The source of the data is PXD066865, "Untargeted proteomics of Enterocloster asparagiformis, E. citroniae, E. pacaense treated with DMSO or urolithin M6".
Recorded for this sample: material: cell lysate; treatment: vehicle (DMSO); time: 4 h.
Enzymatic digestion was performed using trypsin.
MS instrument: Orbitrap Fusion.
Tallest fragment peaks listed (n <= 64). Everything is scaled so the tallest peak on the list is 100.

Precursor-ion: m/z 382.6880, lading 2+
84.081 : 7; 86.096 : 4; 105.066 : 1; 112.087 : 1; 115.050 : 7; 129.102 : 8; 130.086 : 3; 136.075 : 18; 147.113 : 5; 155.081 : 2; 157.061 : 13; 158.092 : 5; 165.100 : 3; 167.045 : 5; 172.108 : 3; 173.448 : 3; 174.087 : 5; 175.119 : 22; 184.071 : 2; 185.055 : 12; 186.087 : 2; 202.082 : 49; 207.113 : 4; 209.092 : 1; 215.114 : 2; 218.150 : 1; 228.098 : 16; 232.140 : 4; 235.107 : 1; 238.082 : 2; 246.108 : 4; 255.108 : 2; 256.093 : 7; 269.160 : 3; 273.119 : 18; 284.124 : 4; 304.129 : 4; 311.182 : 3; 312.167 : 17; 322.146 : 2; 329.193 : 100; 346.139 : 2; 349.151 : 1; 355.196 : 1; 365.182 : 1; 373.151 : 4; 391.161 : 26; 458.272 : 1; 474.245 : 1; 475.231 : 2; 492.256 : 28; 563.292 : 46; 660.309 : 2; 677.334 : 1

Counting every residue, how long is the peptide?
Residue count: 7.

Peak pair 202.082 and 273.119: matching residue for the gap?
The gap is 71.037, which matches alanine (A), residue mass 71.037.

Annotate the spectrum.
imm(R-NH3) 112.087, imm(Y) 136.075, internal PG 155.081, y1-NH3 158.092, a2 174.087, y1 175.119, b2-H2O 184.071, b2-NH3 185.055, internal NA 186.087, b2 202.082, internal AY-CO 207.113, y2-NH3 215.114, y2 232.140, internal AY 235.107, b3-H2O 255.108, b3-NH3 256.093, b3 273.119, y3-H2O 311.182, y3-NH3 312.167, y3 329.193, internal NAY 349.151, y4-H2O 474.245, y4-NH3 475.231, y4 492.256, y5 563.292, y6-NH3 660.309, y6 677.334

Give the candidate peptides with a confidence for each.
SNAYPGR
Posterior probability: 99%

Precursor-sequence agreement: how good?
Calculated m/z: 382.6879; error: +0.2 ppm.

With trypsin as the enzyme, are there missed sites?
No missed sites.

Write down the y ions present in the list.
y1, y2, y3, y4, y5 and y6.

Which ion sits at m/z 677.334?
The peak at m/z 677.334 belongs to y6, i.e. the last 6 residues (NAYPGR), charge 1+.